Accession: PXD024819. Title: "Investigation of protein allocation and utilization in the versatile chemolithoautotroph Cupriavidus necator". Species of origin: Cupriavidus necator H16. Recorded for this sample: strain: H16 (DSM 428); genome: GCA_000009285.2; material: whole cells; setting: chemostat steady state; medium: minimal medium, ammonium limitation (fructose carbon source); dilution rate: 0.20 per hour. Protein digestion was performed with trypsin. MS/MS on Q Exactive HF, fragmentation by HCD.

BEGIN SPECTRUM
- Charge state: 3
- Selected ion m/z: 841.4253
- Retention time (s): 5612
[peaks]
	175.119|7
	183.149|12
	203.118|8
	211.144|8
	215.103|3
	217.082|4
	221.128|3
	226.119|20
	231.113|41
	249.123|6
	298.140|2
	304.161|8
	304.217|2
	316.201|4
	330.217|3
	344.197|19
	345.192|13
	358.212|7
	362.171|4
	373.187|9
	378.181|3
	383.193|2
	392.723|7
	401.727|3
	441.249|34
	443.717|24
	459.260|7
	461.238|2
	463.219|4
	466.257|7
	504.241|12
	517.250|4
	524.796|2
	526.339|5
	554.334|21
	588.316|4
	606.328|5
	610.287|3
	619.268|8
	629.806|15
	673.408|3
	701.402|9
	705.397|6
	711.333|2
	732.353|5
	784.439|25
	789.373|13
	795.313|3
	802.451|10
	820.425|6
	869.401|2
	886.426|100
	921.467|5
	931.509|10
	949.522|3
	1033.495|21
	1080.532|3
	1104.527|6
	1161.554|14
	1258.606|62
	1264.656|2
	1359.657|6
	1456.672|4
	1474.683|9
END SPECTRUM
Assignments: y1 = 175.119, internal-LP-CO = 183.149, a2 = 203.118, internal-LP = 211.144, internal-VD = 215.103, internal-DT = 217.082, internal-FT-CO = 221.128, internal-PGA = 226.119, b2 = 231.113, internal-FT = 249.123, y2 = 304.161, a3 = 316.201, b3 = 344.197, internal-PIF = 358.212, internal-FVD = 362.171, internal-PGAF = 373.187, internal-PGID = 383.193, b4 = 441.249, y8 2+ = 443.717, internal-PIFT = 459.260, internal-TFVD = 463.219, y4 = 504.241, y9 2+ = 517.250, a5 = 526.339, b5 = 554.334, internal-PIFTF = 606.328, y5 = 619.268, y12 2+ = 629.806, a6 = 673.408, b6 = 701.402, internal-PIFTFV = 705.397, y6 = 732.353, b7-H2O = 784.439, y7 = 789.373, b7 = 802.451, y8-NH3 = 869.401, y8 = 886.426, b8-H2O = 931.509, b8 = 949.522, y9 = 1033.495, y10 = 1104.527, y11 = 1161.554, y12 = 1258.606, b11 = 1264.656, y13 = 1359.657, y14-H2O = 1456.672, y14 = 1474.683
Likeliest peptide: (+26)-FGLPIFTFVDTPGAFPGIDAEER
Confidence in the match: very likely, 90%
Theoretical neutral mass: 2521.2529 Da
Backbone bonds with an ion: 20 of 22
Precursor neutral mass: 2521.254 Da
Residues the ladder does not order: F1-G2, A20-E21